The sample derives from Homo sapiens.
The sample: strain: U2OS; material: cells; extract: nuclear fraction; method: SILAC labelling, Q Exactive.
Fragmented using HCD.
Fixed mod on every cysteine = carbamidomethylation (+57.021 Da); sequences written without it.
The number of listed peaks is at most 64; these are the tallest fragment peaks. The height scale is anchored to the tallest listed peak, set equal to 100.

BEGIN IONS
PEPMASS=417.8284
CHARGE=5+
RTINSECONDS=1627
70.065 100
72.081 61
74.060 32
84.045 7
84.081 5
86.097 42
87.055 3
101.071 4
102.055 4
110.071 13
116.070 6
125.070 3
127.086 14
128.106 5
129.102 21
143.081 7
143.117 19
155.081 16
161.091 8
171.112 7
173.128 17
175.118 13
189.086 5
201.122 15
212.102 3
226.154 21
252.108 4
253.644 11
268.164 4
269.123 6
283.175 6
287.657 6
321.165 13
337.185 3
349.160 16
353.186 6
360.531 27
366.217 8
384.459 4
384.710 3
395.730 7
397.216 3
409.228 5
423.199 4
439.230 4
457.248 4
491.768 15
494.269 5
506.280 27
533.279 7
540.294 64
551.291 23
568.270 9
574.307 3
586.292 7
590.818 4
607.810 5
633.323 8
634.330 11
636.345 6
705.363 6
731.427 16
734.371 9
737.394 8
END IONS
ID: GPKPGGGPGLSTPGGHPKPPHR
Estimated confidence: almost certain, 99%
Modified residues: none
Calculated mass: 2084.1028 Da
Share of listed intensity explained: 73%
Cleavages seen: 13 of 21
Observed mass: 2084.106 Da
Marked peaks: {"70.065": "imm. P", "540.294": "y10²⁺", "86.097": "imm. L/I", "74.060": "imm. T", "360.531": "y10³⁺", "506.280": "y4", "551.291": "b7", "226.154": "internal-PK", "143.117": "internal-GL-CO", "173.128": "internal-LS-CO", "731.427": "y6", "349.160": "internal-PGGH", "155.081": "b2", "491.768": "y9²⁺", "201.122": "internal-LS", "127.086": "a2", "110.071": "imm. H", "175.118": "y1", "253.644": "y4²⁺", "634.330": "y12²⁺", "161.091": "internal-ST-CO", "366.217": "y6²⁺", "171.112": "internal-GL", "533.279": "b7-H2O", "353.186": "b9²⁺", "705.363": "b9", "283.175": "b3", "269.123": "internal-PGGG", "84.081": "imm. K-NH3", "189.086": "internal-ST", "494.269": "b6", "409.228": "y3", "252.108": "internal-GGH", "423.199": "internal-PGGGPG", "590.818": "y11²⁺", "268.164": "internal-PGL", "212.102": "internal-PGG", "574.307": "internal-PGGHPK"}